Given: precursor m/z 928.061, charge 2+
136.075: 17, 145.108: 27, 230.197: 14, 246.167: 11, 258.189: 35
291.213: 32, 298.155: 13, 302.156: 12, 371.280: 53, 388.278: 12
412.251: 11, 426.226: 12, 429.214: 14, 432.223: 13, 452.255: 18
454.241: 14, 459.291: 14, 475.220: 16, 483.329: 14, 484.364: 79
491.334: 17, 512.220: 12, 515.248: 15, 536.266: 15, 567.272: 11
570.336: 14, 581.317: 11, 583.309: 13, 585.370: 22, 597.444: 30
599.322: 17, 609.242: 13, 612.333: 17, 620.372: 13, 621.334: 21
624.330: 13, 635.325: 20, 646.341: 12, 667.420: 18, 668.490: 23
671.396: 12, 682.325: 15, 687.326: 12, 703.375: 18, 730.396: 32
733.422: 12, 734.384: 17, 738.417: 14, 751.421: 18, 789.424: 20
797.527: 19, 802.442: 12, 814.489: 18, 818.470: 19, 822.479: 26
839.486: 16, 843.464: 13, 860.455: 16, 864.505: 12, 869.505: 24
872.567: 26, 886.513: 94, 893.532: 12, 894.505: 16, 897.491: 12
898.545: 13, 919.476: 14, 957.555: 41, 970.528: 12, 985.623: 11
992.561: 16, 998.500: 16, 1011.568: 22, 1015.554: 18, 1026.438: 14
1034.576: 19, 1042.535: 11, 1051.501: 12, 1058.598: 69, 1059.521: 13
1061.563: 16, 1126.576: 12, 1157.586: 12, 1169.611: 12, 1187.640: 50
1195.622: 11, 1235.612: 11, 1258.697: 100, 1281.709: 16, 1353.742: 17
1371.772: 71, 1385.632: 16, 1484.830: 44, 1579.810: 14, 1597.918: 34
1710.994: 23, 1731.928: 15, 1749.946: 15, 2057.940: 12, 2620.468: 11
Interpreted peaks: tag ion 145.108 | a1 230.197 | b1 258.189 | b2 371.280 | b3 484.364 | b4 597.444 | y12-NH3^2 621.334 | b5 668.490 | b6 797.527 | y8-NH3 869.505 | y8 886.513 | y9 957.555 | y10 1058.598 | y11-H2O 1169.611 | y11 1187.640 | y12 1258.697 | y13-H2O 1353.742 | y13 1371.772 | y14 1484.830 | y15 1597.918
Likeliest peptide: [+144.1021]-ILLLAETAPPSGLIFR, 0.99
Mods: an iTRAQ 4-plex tag on the N-terminus
Formula: C85[13C]3H147N20[15N]O22
Explained intensity: 41%
From protein: Winged helix family transcriptional regulator (DN052_14500, A0A2W1K0V5)
Neutral mass: 1854.107 Da
Order not shown by the fragments: P9-R16

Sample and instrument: This one is from Acidithiobacillus ferrooxidans ATCC 53993. Conditions of this sample: strain: ATCC 53993; material: cells; itraq mix: control (114), adapted to 100 mM CdSO4 (115), 60 min shock in 75 mM CdSO4 (116). Proteolytic enzyme: trypsin. The mass spectrometer was TripleTOF 5600.